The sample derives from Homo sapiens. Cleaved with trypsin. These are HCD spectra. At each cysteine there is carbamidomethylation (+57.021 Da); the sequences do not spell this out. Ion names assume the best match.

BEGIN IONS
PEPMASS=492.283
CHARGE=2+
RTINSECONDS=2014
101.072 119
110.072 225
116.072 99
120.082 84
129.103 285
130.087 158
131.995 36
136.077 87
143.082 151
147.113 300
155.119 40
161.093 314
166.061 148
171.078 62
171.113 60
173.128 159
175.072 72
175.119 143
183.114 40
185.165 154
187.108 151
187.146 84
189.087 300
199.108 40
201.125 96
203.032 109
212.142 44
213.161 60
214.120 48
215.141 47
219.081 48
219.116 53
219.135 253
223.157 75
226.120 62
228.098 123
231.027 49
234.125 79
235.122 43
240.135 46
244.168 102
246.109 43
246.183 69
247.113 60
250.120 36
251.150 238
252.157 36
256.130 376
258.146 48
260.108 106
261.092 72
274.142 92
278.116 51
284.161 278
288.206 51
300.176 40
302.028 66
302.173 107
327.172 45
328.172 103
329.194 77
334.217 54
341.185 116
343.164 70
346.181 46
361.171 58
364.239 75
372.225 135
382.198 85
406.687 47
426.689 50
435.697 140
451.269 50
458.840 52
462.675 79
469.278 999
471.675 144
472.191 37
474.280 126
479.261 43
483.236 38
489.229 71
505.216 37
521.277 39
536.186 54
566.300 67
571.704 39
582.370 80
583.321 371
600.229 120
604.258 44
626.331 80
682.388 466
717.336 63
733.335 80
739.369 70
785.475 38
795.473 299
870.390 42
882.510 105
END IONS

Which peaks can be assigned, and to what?
147.113 (y1+); 372.225 (y3+); 469.278 (y4+); 583.321 (y5+); 682.388 (y6+); 795.473 (y7+); 882.510 (y8+); 189.087 (b2+); 302.173 (b3+); 129.103 (y1-H2O+); 130.087 (y1-NH3+); 258.146 (y2-NH3+); 451.269 (y4-H2O+); 566.300 (y5-NH3+); 171.078 (b2-H2O+); 284.161 (b3-H2O+); 161.093 (a2+); 101.072 (imm(Q))

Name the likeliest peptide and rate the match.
{"TSIVNPPQK": "firm, 99%"}

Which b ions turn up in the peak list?
b2 and b3.

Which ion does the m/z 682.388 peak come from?
At m/z 682.388 the ion is y6+, which denotes the last 6 residues (VNPPQK), charge 1+.

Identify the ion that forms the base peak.
Identity of m/z 469.278: y4+ - the last 4 residues (PPQK), charge 1+.